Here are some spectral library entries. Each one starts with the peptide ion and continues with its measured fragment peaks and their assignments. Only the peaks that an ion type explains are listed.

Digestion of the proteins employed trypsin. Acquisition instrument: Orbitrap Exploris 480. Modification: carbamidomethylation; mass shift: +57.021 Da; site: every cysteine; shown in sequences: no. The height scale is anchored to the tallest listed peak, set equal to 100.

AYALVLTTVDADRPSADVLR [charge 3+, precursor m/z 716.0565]
{136.075, 70} [immonium Y] {157.133, 13} [int. AL-CO] {158.093, 8} [y1-NH3] {173.127, 7} [int. TV-CO] {175.118, 25} [y1] {185.129, 10} [int. AL] {201.123, 10} [int. TV] {207.112, 47} [a2] {213.161, 7} [int. LV] {235.108, 57} [b2]
{284.198, 9} [int. ALV] {306.144, 64} [b3] {387.268, 20} [y3] {419.228, 13} [b4] {457.265, 20} [y8²⁺] {550.303, 20} [y10²⁺] {607.806, 8} [y11²⁺] {657.337, 32} [y12²⁺] {707.868, 19} [y13²⁺] {734.893, 28} [b14-H2O²⁺]
{757.429, 27} [y7] {758.392, 57} [y14²⁺] {805.930, 12} [y15-H2O²⁺] {814.932, 100} [y15²⁺] {864.469, 59} [y16²⁺] {921.004, 31} [y17²⁺] {956.527, 38} [y18²⁺] {1197.587, 6} [y11-NH3] {1313.667, 9} [y12]
Est. probability: 99%

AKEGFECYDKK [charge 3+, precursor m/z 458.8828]
{102.055, 16} [immonium E] {120.081, 24} [immonium F] {129.102, 100} [y1-H2O] {129.594, 8} [y2-NH3²⁺] {130.086, 7} [y1-NH3] {133.043, 10} [immonium C(cam)] {136.075, 10} [immonium Y] {138.107, 6} [y2²⁺] {147.112, 11} [y1] {200.139, 5} [b2]
{257.198, 3} [y2-H2O] {275.207, 16} [y2] {329.183, 3} [b3] {357.170, 3} [y5²⁺] {390.237, 5} [y3] {439.128, 5} [int. CYD] {523.734, 4} [y8²⁺] {553.295, 8} [y4] {579.250, 7} [y9-H2O²⁺] {696.307, 2} [y5-NH3]
{713.327, 12} [y5] {824.365, 3} [y6-H2O] {842.371, 6} [y6]
Est. probability: 99%

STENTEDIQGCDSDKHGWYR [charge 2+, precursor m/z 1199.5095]
{171.077, 18} [b2-H2O] {175.119, 46} [y1] {189.086, 8} [b2] {216.098, 18} [int. NT] {300.120, 18} [b3-H2O] {318.130, 9} [b3] {338.180, 29} [y2] {346.127, 13} [int. TED] {432.172, 9} [b4] {460.164, 14} [int. NTED]
{515.212, 10} [b5-H2O] {524.262, 19} [y3] {533.222, 23} [b5] {581.283, 100} [y4] {644.255, 18} [b6-H2O] {645.234, 8} [b6-NH3] {718.342, 87} [y5] {746.312, 13} [y12-NH3²⁺] {759.281, 15} [b7-H2O] {760.267, 20} [b7-NH3]
{777.289, 39} [b7] {811.368, 21} [y13²⁺] {846.433, 71} [y6] {868.878, 9} [y14²⁺] {869.379, 15} [y14²⁺ iso1] {872.367, 11} [b8-H2O] {873.358, 19} [b8-NH3] {890.369, 16} [b8] {933.405, 8} [y15²⁺] {961.464, 13} [y7]
{975.418, 8} [y16-NH3²⁺] {983.918, 18} [y16²⁺] {1032.425, 12} [y17-NH3²⁺] {1040.943, 26} [y17²⁺] {1048.496, 64} [y8] {1105.461, 17} [y18²⁺] {1163.518, 25} [y9] {1190.512, 36} [prec-H2O²⁺] {1190.993, 76} [prec-NH3²⁺] {1323.551, 13} [y10]
{1380.582, 83} [y11] {1490.612, 10} [y12-H2O] {1491.610, 31} [y12-NH3] {1508.627, 52} [y12] {1621.705, 23} [y13] {1799.708, 13} [b16-H2O] {1800.680, 9} [b16-NH3]
Est. probability: 99%